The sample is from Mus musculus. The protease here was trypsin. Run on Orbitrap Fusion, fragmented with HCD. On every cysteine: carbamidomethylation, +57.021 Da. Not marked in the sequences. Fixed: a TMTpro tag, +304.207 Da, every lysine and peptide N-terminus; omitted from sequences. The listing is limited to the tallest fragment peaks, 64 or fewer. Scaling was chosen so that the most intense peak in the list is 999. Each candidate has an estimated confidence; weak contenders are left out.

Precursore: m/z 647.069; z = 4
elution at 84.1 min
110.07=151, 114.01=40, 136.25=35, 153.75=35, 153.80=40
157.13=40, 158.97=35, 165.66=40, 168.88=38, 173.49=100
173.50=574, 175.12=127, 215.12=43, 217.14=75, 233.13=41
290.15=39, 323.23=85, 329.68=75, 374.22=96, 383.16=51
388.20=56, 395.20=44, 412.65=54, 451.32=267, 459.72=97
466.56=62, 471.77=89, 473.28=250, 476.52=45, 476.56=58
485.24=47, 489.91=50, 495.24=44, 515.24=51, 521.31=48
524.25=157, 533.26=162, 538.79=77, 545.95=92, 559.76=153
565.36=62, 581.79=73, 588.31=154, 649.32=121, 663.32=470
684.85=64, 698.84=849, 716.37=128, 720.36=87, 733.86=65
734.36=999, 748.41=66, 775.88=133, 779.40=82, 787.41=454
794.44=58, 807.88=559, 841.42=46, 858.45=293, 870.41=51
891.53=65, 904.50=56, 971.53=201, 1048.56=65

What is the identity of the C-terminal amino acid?
Arginine, written R.

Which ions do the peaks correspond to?
y1 = 175.12, y3 = 374.22, y4 = 473.28, y5 = 588.31, y6 = 716.37, y7 = 787.41, y8 = 858.45, y9 = 971.53, b7++ = 533.26, b8++ = 581.79, b9++ = 663.32, b10++ = 698.84, b11++ = 734.36, b12++ = 807.88, y8-NH3 = 841.42

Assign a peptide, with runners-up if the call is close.
ADRDESSPYAAM(+15.99)LAAQDVAQR (confident, 99%)